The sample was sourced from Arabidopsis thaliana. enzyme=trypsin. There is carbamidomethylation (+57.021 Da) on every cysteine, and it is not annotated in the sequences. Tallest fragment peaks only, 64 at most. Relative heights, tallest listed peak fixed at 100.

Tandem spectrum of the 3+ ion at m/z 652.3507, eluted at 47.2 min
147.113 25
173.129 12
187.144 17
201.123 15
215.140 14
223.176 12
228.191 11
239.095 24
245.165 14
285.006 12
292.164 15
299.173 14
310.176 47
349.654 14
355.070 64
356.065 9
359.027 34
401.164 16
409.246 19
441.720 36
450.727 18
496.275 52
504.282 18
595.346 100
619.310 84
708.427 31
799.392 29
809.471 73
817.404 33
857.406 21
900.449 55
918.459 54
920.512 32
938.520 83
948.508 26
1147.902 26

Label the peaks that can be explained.
- 147.113: y1
- 173.129: internal TV-CO
- 187.144: internal TI-CO
- 201.123: internal TV
- 215.140: internal TI
- 292.164: y2-H2O
- 310.176: y2
- 409.246: y3
- 450.727: b8-H2O++
- 496.275: y4
- 504.282: b4
- 595.346: y5
- 619.310: b5
- 708.427: y6
- 799.392: b7-H2O
- 809.471: y7
- 817.404: b7
- 900.449: b8-H2O
- 918.459: b8
- 920.512: y8-H2O
- 938.520: y8

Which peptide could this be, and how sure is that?
KLFDDPTTVETIVSVYK (confident)